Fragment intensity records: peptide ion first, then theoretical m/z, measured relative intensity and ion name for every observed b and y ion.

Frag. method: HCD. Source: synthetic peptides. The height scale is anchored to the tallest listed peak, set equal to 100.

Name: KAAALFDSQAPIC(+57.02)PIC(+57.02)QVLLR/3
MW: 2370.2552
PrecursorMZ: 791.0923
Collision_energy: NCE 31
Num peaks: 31
175.119 9 y1
271.176 2 b3
288.203 6 y2
342.214 4 b4
394.726 3 y6^2
401.287 7 y3
402.716 3 b8^2
455.298 9 b5
466.745 2 b9^2
499.794 20 y8^2
500.355 2 y4
502.264 4 b10^2
550.790 6 b11^2
579.810 23 y9^2
602.366 7 b6
628.414 7 y5
684.878 16 y11^2
717.393 7 b7
720.397 3 y12^2
788.445 27 y6
804.425 5 b8
901.529 7 y7
932.484 12 b9
998.582 100 y8
1003.521 43 b10
1100.573 2 b11
1158.612 30 y9
1213.658 11 b12
1271.696 4 y10
1368.749 12 y11
1373.688 4 b13

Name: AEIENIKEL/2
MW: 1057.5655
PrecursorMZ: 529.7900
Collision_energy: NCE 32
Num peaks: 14
132.102 18 y1
201.087 100 b2
261.145 4 y2
314.171 12 b3
389.239 70 y3
429.750 6 y7^2
443.214 3 b4
557.257 4 b5
616.366 42 y5
670.341 6 b6
745.409 48 y6
858.493 43 y7
927.478 5 b8
987.536 3 y8

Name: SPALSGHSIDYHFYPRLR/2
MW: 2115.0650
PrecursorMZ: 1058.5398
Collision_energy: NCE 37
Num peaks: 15
175.119 59 y1
185.092 48 b2
256.129 100 b3
288.203 12 y2
369.213 16 b4
541.357 26 y4
650.326 17 b7
737.358 21 b8
851.489 21 y6
965.469 38 b10
1015.024 11 y17^2
1151.611 65 y8
1265.591 11 b12
1379.722 12 y10
1603.813 9 y12

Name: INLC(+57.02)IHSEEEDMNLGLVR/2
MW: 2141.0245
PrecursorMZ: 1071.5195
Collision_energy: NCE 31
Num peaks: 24
175.119 60 y1
228.134 57 b2
341.218 37 b3
444.293 20 y4
501.249 43 b4
557.377 10 y5
614.333 7 b5
671.420 13 y6
764.857 43 y13^2
802.460 43 y7
821.399 10 y14^2
838.424 13 b7
901.414 17 y15^2
917.487 17 y8
957.956 20 y16^2
1014.977 10 y17^2
1046.530 20 y9
1096.509 7 b9
1175.573 27 y10
1304.615 33 y11
1340.579 10 b11
1391.647 100 y12
1528.706 97 y13
1641.790 20 y14

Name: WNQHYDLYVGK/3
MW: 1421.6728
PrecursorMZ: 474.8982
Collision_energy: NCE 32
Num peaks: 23
147.113 31 y1
152.105 1 y3^2
204.134 100 y2
233.637 3 y4^2
301.130 8 b2
303.203 52 y3
422.672 2 b6^2
429.188 1 b3
466.266 29 y4
479.214 1 b7^2
497.753 32 y8^2
561.783 2 y9^2
566.247 3 b4
579.350 22 y5
610.280 16 b9^2
618.804 35 y10^2
638.791 3 b10^2
694.377 26 y6
844.337 3 b6
857.440 27 y7
957.421 4 b7
994.499 16 y8
1120.485 1 b8

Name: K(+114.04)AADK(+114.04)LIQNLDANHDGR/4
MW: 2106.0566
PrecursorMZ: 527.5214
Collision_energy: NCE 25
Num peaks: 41
175.119 1 y1
232.140 13 y2
242.617 4 y4^2
299.638 2 y5^2
314.182 9 b2
335.157 13 y6^2
347.167 8 y3
371.696 6 b5^2
380.511 4 y10^3
385.219 7 b3
392.670 9 y7^2
418.206 11 y11^3
428.238 29 b6^2
449.212 13 y8^2
455.901 2 y12^3
480.260 1 b11^3
484.226 7 y4
484.780 32 b7^2
500.246 9 b4
506.234 45 y9^2
536.613 8 y13^3
548.809 8 b8^2
570.263 100 y10^2
574.955 5 y14^3
598.269 6 y5
598.634 14 y15^3
605.831 3 b9^2
622.314 6 y16^3
625.982 2 b15^3
626.805 72 y11^2
662.373 2 b10^2
683.347 15 y12^2
719.886 4 b11^2
742.384 11 b5
755.405 1 b12^2
784.333 11 y7
804.416 1 y13^2
855.468 22 b6
897.417 5 y8
968.552 4 b7
1011.460 6 y9